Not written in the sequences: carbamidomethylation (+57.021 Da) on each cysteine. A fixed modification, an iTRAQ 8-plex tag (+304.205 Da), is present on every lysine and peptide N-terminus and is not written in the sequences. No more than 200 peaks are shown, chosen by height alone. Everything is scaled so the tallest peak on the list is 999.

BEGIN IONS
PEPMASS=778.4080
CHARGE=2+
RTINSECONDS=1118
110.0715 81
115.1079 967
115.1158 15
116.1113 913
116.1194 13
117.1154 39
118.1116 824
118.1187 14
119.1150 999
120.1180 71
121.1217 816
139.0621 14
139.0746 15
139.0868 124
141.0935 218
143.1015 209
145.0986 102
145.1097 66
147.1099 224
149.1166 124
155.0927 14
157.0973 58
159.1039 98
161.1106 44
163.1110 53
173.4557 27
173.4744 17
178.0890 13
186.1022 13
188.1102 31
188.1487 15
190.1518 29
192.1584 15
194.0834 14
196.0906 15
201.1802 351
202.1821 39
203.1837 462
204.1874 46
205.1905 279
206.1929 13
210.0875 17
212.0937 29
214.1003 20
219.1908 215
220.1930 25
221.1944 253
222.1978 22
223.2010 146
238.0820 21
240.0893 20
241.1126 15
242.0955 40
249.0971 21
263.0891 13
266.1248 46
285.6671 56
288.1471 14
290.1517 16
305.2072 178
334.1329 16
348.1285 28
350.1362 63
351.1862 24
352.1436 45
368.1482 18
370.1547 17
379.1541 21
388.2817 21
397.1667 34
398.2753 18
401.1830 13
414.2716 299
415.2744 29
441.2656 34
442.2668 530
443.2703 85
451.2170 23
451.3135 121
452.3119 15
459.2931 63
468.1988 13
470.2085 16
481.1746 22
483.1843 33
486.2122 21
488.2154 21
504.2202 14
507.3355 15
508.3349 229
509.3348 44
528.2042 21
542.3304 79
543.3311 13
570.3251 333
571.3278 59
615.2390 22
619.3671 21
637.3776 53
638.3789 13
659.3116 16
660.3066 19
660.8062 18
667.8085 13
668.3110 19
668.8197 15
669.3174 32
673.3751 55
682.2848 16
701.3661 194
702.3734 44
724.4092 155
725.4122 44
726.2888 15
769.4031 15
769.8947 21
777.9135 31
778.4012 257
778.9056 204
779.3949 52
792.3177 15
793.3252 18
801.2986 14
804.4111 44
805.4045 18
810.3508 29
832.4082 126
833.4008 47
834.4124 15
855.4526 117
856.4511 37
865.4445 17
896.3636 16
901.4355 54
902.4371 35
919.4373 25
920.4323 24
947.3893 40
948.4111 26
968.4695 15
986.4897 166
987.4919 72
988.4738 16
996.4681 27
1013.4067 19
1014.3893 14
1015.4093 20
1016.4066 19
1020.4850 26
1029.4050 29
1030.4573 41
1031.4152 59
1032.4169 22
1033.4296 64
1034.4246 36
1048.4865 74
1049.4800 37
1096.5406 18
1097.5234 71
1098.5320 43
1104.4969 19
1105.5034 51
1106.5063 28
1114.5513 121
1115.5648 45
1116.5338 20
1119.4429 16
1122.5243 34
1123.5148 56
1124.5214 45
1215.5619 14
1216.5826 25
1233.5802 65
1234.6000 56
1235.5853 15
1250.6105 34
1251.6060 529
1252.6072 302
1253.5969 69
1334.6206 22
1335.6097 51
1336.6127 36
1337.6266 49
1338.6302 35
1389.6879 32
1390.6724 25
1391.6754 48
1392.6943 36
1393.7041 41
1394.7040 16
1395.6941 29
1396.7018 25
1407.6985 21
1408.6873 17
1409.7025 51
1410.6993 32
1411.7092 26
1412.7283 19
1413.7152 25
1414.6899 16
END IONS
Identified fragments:
immonium H 110.0715
tag reporter 115.1079
tag reporter 115.1158
tag reporter 116.1113
tag reporter 116.1194
tag reporter 117.1154
tag reporter 118.1116
tag reporter 118.1187
tag reporter 119.1150
tag reporter 120.1180
tag reporter 121.1217
a1 414.2716
a1 13C 415.2744
b1 442.2668
b1 13C 443.2703
b5-H2O^2 451.2170
y1 451.3135
y2 508.3349
y2 13C 509.3348
a2 542.3304
a2 13C 543.3311
b2 570.3251
b2 13C 571.3278
y3-H2O 619.3671
y3 637.3776
y3 13C 638.3789
a3 673.3751
b3 701.3661
b3 13C 702.3734
y4 724.4092
y4 13C 725.4122
precursor-H2O^2 769.4031
precursor-NH3^2 769.8947
a4 804.4111
b4 832.4082
y5 855.4526
y5 13C 856.4511
b5-H2O 901.4355
b5-H2O 13C 902.4371
b5 919.4373
b5 13C 920.4323
y6-H2O 968.4695
y6 986.4897
y6 13C 987.4919
a6 1020.4850
b6-H2O 1030.4573
b6 1048.4865
y7-H2O 1096.5406
y7-NH3 1097.5234
y7-NH3 13C 1098.5320
b7 1105.5034
b7 13C 1106.5063
y7 1114.5513
Shortlist:
  HQMMSEGK (prob. 99%)
Formula: C51[13C]14H110N18[15N]2O19S2 | Mass error: -6.0 ppm | Stretches of unproven order: none

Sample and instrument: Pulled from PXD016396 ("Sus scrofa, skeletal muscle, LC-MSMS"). The sample was obtained from Sus scrofa domesticus. The protease here was trypsin. For these measurements the instrument was Orbitrap Fusion and fragmentation was done by HCD.